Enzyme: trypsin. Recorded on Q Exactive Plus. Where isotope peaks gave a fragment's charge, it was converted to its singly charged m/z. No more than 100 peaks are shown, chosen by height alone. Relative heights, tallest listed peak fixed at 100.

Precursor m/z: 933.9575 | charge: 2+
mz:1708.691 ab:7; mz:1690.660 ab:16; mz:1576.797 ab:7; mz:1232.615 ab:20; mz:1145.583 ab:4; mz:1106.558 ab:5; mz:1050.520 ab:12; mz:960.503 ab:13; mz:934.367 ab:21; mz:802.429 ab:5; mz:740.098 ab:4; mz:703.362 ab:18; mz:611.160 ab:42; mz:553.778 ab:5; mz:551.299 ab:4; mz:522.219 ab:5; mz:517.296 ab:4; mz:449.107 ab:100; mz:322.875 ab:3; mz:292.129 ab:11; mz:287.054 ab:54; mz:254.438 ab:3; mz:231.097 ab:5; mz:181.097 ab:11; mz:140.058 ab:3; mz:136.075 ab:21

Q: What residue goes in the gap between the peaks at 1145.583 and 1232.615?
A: Spacing 87.032 -> serine (S), residue mass 87.032.

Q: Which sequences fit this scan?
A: YQTELSNASAVGEQELK (prob. 99%)

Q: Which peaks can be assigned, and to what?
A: 136.075 [immonium Y], 1232.615 [y12], 703.362 [y6], 960.503 [y9], 292.129 [b2], 522.219 [b4], 802.429 [y7], 1145.583 [y11], 517.296 [y4]

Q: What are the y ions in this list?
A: y4, y6, y7, y9, y11 and y12.

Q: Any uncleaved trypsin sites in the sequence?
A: No missed cleavages.

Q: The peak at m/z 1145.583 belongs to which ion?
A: m/z 1145.583 represents y11, namely the last 11 residues (NASAVGEQELK), charge 1+.